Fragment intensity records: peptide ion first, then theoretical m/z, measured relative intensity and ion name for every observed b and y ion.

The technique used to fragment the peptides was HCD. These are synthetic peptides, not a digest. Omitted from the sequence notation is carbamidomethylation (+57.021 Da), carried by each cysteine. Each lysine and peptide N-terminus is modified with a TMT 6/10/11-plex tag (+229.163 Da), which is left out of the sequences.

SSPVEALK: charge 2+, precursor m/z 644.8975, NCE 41
317.202[859] b1+
376.276[939] y1+
404.234[999] b2+
489.360[579] y2+
501.287[60] b3+
560.397[829] y3+
600.355[420] b4+
689.440[539] y4+
729.398[909] b5+
788.508[140] y5+
800.435[679] b6+
885.561[829] y6+
913.519[300] b7+
972.593[250] y7+

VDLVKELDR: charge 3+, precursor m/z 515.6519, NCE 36
175.119[999] y1+
290.146[20] y2+
329.239[90] b1+
403.230[150] y3+
444.266[360] b2+
445.269[130] y5++
494.803[20] y6++
507.342[230] b5++
532.273[30] y4+
551.345[290] y7++
557.350[140] b3+
571.863[270] b6++
608.859[110] y8++
628.405[90] b7++
656.418[50] b4+
685.918[539] b8++
1216.710[40] y8+

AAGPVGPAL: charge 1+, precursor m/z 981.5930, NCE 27
300.192[130] y3+
301.207[180] b1+
357.213[170] y4+
372.244[340] b2+
429.266[390] b3+
526.319[70] b4+
553.334[270] y6+
610.356[280] y7+
625.387[999] b5+
681.393[170] y8+
682.409[819] b6+
779.461[30] b7+
850.498[320] b8+

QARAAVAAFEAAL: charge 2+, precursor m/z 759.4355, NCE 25
132.102[20] y1+
203.139[40] y2+
274.176[20] y3+
358.229[10] b1+
403.219[20] y4+
413.758[10] b6++
449.277[20] b7++
484.796[30] b8++
550.287[10] y5+
558.330[70] b9++
622.851[410] b10++
658.370[759] b11++
693.888[999] b12++
727.441[10] b5+
826.510[20] b6+
897.547[20] b7+
968.584[20] b8+
1115.652[20] b9+
1244.695[30] b10+
1315.732[20] b11+

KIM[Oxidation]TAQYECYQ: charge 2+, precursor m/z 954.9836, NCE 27
147.076[170] y1+
310.140[310] y2+
470.170[260] y3+
510.320[50] b5++
574.349[210] b6++
587.428[120] b1+
599.213[60] y4+
655.881[220] b7++
700.512[90] b2+
720.402[539] b8++
762.276[90] y5+
800.417[999] b9++
847.548[50] b3+
881.949[779] b10++
948.595[40] b4+
961.372[20] y7+
1019.632[90] b5+
1062.420[20] y8+
1147.691[110] b6+
1310.754[60] b7+
1439.797[80] b8+
1599.828[20] b9+

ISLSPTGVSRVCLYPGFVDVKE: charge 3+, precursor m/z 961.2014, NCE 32
343.254[433] b1+
430.286[266] b2+
505.318[200] y2+
543.370[200] b3+
560.316[133] y8++
604.387[633] y3+
614.367[100] b10++
630.402[366] b4+
641.848[33] y9++
719.414[166] y4+
743.916[133] b12++
800.458[200] b13++
818.482[100] y5+
881.990[500] b14++
885.524[67] b7+
930.516[67] b15++
949.506[67] y14++
959.027[67] b16++
984.593[133] b8+
1022.572[67] y7+
1027.551[33] y16++
1032.561[100] b17++
1082.095[100] b18++
1119.625[466] y8+
1126.601[500] y18++
1139.609[999] b19++
1170.117[433] y19++
1189.143[133] b20++
1226.659[233] y20++
1270.175[866] y21++
1282.688[100] y9+
1654.871[67] y12+
1762.972[67] b14+

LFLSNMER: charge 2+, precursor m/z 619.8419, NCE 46
175.119[999] y1+
304.162[70] y2+
343.254[619] b1+
435.202[40] y3+
490.323[589] b2+
549.245[40] y4+
603.407[260] b3+
636.277[70] y5+
690.439[190] b4+
804.482[160] b5+
896.429[90] y7+

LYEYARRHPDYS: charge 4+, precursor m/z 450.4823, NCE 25
106.050[90] y1+
269.113[30] y2+
343.254[80] b1+
440.245[40] b8+++
481.193[10] y4+
501.249[20] y8++
506.318[70] b2+
510.939[999] b10+++
565.293[410] b11+++
582.781[100] y9++
591.335[20] b7++
635.360[20] b3+
647.302[50] y10++

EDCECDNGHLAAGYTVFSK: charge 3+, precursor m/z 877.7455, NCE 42
359.213[380] b1+
376.276[779] y1+
463.308[819] y2+
474.240[999] b2+
487.281[30] y6++
610.376[769] y3+
634.270[370] b3+
673.751[300] b9++
709.445[280] y4+
730.293[70] b10++
763.313[569] b4+
810.492[210] y5+
923.344[160] b5+
973.556[60] y6+
1030.577[110] y7+
1038.371[679] b6+
1101.614[80] y8+
1152.413[430] b7+
1172.651[80] y9+
1209.435[619] b8+

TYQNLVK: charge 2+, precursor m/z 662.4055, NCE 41
331.218[599] b1+
376.276[999] y1+
475.344[480] y2+
494.281[370] b2+
588.428[240] y3+
622.340[440] b3+
702.471[280] y4+
736.383[849] b4+
830.530[220] y5+
849.467[589] b5+
948.535[330] b6+
993.593[270] y6+

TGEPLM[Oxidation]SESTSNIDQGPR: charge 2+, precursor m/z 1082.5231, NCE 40
175.119[70] y1+
272.172[50] y2+
329.193[90] y3+
331.218[170] b1+
388.239[200] b2+
457.252[999] y4+
517.282[579] b3+
572.279[60] y5+
614.335[130] b4+
685.363[30] y6+
727.419[160] b5+
799.406[40] y7+
874.454[20] b6+
886.438[100] y8+
987.485[60] y9+
1074.517[140] y10+
1203.560[90] y11+
1290.592[140] y12+

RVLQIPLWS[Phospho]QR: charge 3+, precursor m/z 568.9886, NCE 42
175.119[390] y1+
193.639[170] b1++
243.174[50] b2++
299.716[140] b3++
303.178[150] y2+
363.745[999] b4++
386.271[90] b1+
420.287[200] b5++
468.813[210] b6++
485.340[40] b2+
525.355[80] b7++
598.424[170] b3+
726.482[410] b4+
839.566[110] b5+
1049.703[20] b7+